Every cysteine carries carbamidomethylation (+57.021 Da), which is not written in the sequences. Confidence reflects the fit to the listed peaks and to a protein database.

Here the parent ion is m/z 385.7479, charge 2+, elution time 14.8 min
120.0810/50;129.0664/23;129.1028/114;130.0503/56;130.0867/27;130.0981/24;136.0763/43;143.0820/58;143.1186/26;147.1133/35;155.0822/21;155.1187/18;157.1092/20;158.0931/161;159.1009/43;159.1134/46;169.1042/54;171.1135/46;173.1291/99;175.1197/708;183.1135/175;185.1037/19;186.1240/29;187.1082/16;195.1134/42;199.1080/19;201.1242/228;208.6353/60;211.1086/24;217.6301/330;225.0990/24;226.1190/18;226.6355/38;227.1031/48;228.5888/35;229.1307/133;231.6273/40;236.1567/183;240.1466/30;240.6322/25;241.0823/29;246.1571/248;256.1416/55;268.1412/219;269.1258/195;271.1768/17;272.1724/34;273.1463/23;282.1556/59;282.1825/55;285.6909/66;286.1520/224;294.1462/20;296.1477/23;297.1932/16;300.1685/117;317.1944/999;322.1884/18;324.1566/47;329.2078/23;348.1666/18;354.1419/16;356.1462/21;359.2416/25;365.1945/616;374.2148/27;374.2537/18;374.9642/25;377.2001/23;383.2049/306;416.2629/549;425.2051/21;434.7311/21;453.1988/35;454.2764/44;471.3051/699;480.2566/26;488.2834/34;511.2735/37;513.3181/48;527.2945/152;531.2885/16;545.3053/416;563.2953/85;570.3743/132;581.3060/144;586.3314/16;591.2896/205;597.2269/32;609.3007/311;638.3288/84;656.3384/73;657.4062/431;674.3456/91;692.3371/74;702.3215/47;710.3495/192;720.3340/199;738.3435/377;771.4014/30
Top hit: ISVPAKR 0.98
Modified residues: none
Molecular formula: C34H63N11O9
Calculated mass: 769.4810 Da
Error: +0.3 ppm
Intensity explained: 27%
Cleavages seen: 5 of 6
Protein match: Synaptopodin-2 (SYNPO2, Q9UMS6)
Precursor neutral mass: 769.481 Da
Annotation: [(175.1197, "y1"), (374.2537, "y3"), (471.3051, "y4"), (236.1567, "y4++"), (570.3743, "y5"), (285.6909, "y5++"), (657.4062, "y6"), (329.2078, "y6++"), (201.1242, "b2"), (157.1092, "y1-H2O"), (158.0931, "y1-NH3"), (454.2764, "y4-NH3"), (183.1135, "b2-H2O"), (282.1825, "b3-H2O"), (173.1291, "a2"), (297.1932, "internal PAK")]

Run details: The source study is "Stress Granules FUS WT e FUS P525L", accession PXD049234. The material is from Homo sapiens. The sample: material: stress granule immunoprecipitate; genotype: FUS P525L; treatment: anti-GFP pull-down (GFP-G3BP1); stress: sodium arsenite 0.5 mM. Protease used: trypsin. Which instrument and fragmentation? Orbitrap Exploris 480 and HCD.